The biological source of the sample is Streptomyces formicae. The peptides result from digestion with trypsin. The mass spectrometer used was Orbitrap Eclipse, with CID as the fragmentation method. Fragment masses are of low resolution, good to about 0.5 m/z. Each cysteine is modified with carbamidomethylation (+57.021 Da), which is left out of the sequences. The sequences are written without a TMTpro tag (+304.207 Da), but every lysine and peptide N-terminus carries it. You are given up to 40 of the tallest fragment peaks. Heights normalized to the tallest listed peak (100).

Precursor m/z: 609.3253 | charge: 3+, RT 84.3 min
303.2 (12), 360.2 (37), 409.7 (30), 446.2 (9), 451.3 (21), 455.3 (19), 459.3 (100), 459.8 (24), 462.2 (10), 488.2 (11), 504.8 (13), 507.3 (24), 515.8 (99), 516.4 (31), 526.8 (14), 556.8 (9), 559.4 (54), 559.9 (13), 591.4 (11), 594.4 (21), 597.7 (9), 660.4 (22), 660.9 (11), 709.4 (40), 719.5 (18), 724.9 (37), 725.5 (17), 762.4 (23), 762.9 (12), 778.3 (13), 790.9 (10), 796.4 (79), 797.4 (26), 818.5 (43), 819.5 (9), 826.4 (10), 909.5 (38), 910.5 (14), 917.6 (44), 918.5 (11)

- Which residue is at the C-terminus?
  Arginine, R.

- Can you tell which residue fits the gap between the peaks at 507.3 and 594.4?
  The gap amounts to 87.1; the matching residue is serine (S) at residue mass 87.0.

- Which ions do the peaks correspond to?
  y3 +GAR 303.2, y4 +G 360.2, y5 +F 507.3, y6 +S 594.4, y7 +D 709.4, y8 +S 796.4, y9 +L 909.5, y9^2+ 455.3, y10^2+ +V 504.8, b4 719.5, b5 +V 818.5, b6 +V 917.6, b7^2+ +L 515.8, b8^2+ +S 559.4, b10^2+ +DS 660.4, b12^2+ +FG 762.4, b13^2+ +G 790.9, b14^2+ +A 826.4, b11-H2O^2+ 724.9, y8 13C 797.4, b5 13C 819.5, y9 13C 910.5, b6 13C 918.5

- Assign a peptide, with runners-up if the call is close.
  IDADVVLSDSFGGAR
Chance of being right: 99%

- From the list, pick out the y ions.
  y3, y4, y5, y6, y7, y8, y9 and y10.

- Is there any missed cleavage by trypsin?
  No missed cleavages.

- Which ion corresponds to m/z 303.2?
  The ion at m/z 303.2 is y3, corresponding to the last 3 residues (GAR), charge 1+.